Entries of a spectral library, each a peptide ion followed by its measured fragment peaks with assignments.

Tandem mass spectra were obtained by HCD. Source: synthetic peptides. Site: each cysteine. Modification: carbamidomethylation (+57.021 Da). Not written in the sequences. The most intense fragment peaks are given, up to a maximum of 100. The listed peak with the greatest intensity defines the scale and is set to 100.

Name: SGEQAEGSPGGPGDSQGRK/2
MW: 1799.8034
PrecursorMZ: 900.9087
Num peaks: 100
101.071 2 immonium Q
102.055 1 immonium E
145.061 3 b2
187.072 5 int. GE
200.103 2 int. QA
240.096 4 int. EQ-18
246.106 2 a3
256.093 2 b3-18
258.107 6 int. EQ
274.103 12 b3
291.129 8
300.120 1
311.136 4 int. EQA-18
312.119 2
315.130 4 int. GEQ
327.130 3 int. GPGD
329.145 4 int. EQA
345.141 2 int. AEGS
360.236 6 y3
369.140 2
384.150 3 b4-18
385.136 1 b4-17
386.165 2 int. GEQA
402.161 12 b4
410.168 1
428.178 4
438.163 6
445.205 2 a5
447.232 3
455.190 6 b5-18
456.173 7 b5-17
473.199 16 b5
481.208 6 int. PGGPGD
488.295 3 y4
497.201 1
515.212 3
525.196 2
528.265 11 y11^2+
557.225 2
574.246 2 a6
575.326 29 y5
584.232 6 b6-18
585.223 2
600.291 3 y13^2+
602.242 8 b6
617.255 2
618.239 1
623.240 2
635.263 2
641.251 4 b7-18
642.246 1
655.808 2 y14-18^2+
659.263 3 b7
664.808 4 y14^2+
665.320 1
683.268 2
690.354 2 y6
693.263 1
700.332 9 y15^2+
701.278 2
710.268 3
711.261 2
716.330 2
718.296 2 a8
728.287 8 b8-18
729.281 2
746.294 11 b8
755.361 4 y16-18^2+
755.853 9 y16-17^2+
764.361 8 y16^2+
819.879 2 y17-18^2+
828.892 4
829.381 2
844.429 15 y8
857.392 3 y18^2+
882.354 2 b10-18
882.898 4
883.399 6
891.905 22 p-18^2+
892.890 4
909.422 2
927.423 7
939.384 2 b11-18
957.392 3 b11
958.475 9 y10
959.465 2
1037.514 5 y11-18
1038.498 7 y11-17
1053.476 2
1055.523 100 y11
1071.475 4
1124.544 2 y12-18
1142.557 15 y12
1181.583 4
1182.536 3
1199.576 42 y13
1226.492 2 b14
1310.600 3 y14-18
1328.616 20 y14
1399.658 15 y15
How sure: very high, 99%

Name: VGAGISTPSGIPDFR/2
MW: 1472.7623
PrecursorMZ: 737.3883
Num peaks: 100
129.102 3 a2
143.118 4 int. GI-28
147.113 1
157.097 6 b2
171.113 2 int. GI
175.119 6 y1
183.113 3 int. IS-18
183.149 2 int. IP-28
185.164 1
186.087 3 int. GAG
197.129 1
201.123 4 int. IS
211.143 1 int. IP
213.087 2 int. PD
213.159 2
214.119 1
214.153 2
225.160 3
228.134 4 b3
229.117 2
240.134 5 int. GIS-18
242.149 2 int. AGI
257.161 6 a4
258.144 2 int. GIS
270.146 1
271.176 15
285.156 19 b4
296.197 4
299.171 16 int. GAGI
309.156 2
322.187 25 y2
325.224 2
327.165 2
327.203 3
337.151 3
341.181 4
352.235 1
353.219 6
354.177 5
355.199 3 int. PSGI
356.156 1
368.190 2
370.245 30 a5
372.188 1
381.177 2
386.203 1
398.243 8 b5
420.188 2 y3-17
422.236 2
437.213 6 y3
438.198 4
439.265 2
440.253 2
444.732 5 y8^2+
451.228 1
455.224 8
457.281 2
467.261 2 b6-18
469.240 2
473.234 2
474.237 2
485.272 1 b6
495.251 2 y9^2+
507.256 2
517.241 6 y4-17
520.761 2
523.292 2
532.289 1
533.286 1
534.267 41 y4
550.298 4
558.329 2
568.307 4 b7-18
581.276 1
586.318 2 b7
591.316 4
647.346 2 y5
690.378 1
704.372 5 y6
728.390 2
791.404 7 y7
870.442 3 y8-18
888.457 100 y8
904.496 1
918.473 1
945.477 3
971.494 1 y9-18
989.505 20 y9
991.541 2
1032.510 2
1040.516 9
1052.474 2
1058.532 3 y10-18
1076.536 64 y10
1165.564 2
1189.623 5 y11
1246.646 4 y12
1278.640 1
1374.703 1 y14
1375.683 2
How sure: very high, 99%

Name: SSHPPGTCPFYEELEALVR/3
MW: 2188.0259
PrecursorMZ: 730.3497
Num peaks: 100
110.071 4 immonium H
115.087 6
133.043 7 immonium C(cam)
136.076 34 immonium Y
175.119 20 y1
215.139 4 int. EL-28
217.133 34 int. PF-28
243.115 3
243.135 4 int. EL
245.129 14 int. PF
259.092 5 int. EE
262.154 4
265.118 6 int. YE-28
274.188 23 y2
293.113 16 int. YE
312.130 8 b3
332.164 5
350.722 4 y6^2+
372.175 3 int. EEL
387.272 23 y3
389.670 4
398.673 5
403.665 10 b8-18^2+
408.193 6 int. PFY
409.188 4 b4
412.672 13 b8^2+
415.693 10
422.151 9
447.203 5
452.190 8 b9-18^2+
458.308 52 y4
461.198 23 b9^2+
511.729 3
513.213 11 int. PPGTC
520.735 40
525.727 12 b10-18^2+
534.731 26 b10^2+
537.230 9
552.293 4 y9-18^2+
561.296 7 y9^2+
563.257 4 b6
580.259 4
587.352 87 y5
593.759 4
602.264 18
607.257 11 b11-18^2+
616.264 28 b11^2+
617.256 6
646.296 7 b7-18
658.285 3
664.302 11 b7
666.284 7
666.788 7
671.780 9 b12-18^2+
674.355 6 y11-18^2+
680.784 21 b12^2+
681.911 6
683.356 45 y11^2+
700.435 72 y6
702.408 5
709.312 3
733.324 11
736.298 10 b13-18^2+
745.306 33 b13^2+
757.338 7
763.372 6 y12^2+
779.357 4 int. PFYEEL
787.851 5
792.846 5 b14-18^2+
796.343 5 a8
801.849 9 b14^2+
806.324 8 b8-18
811.471 5 y7-18
824.336 67 b8
826.325 8
829.479 77 y7
860.510 4
861.008 7
861.509 14
866.371 6 b15^2+
892.886 3 b16-18^2+
894.392 4
901.883 5 b16^2+
902.398 5
926.382 8
939.463 8 y16^2+
940.490 13
941.512 4
958.521 100 y8
966.074 5
966.576 11
1040.464 5 a10
1068.456 49 b10
1121.584 73 y9
1231.518 15 b11
1268.647 8 y10
1360.548 6
1365.710 11 y11
1367.719 5
1489.621 6
How sure: very high, 99%

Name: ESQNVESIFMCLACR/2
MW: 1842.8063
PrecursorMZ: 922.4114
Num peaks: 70
101.071 16 immonium Q
114.549 3
120.081 15 immonium F
128.724 3
129.102 13
134.752 3
147.113 9
157.290 4
175.119 20 y1
178.681 8
214.117 10 int. NV
221.459 7
237.929 7
243.113 13
244.088 8
255.144 28
262.118 8
263.739 7
272.171 24
277.118 10
309.119 11
313.459 8
325.144 6
327.130 18 b3-18
349.150 26
385.254 8
396.151 8
406.179 23 y3
413.175 9
424.186 13
441.175 13 b4-18
453.953 8
459.184 15 b4
462.221 8
519.271 13 y4
530.257 9 a5
538.021 7
538.229 33
540.244 21 b5-18
541.224 9 b5-17
558.255 12 b5
606.292 12
651.311 17
659.370 8
661.368 8
679.303 26 y5
790.479 7
810.343 23 y6
815.916 7
904.458 19
911.147 8
957.407 76 y7
965.058 9
1044.156 8
1070.494 21 y8
1120.191 7
1157.516 63 y9
1181.027 8
1204.010 7
1223.983 8
1268.576 12 y10-18
1286.563 100 y10
1314.247 8
1357.829 8
1385.628 21 y11
1499.665 12 y12
1695.819 7
1723.018 8
1791.875 8
1818.150 8
How sure: very high, 99%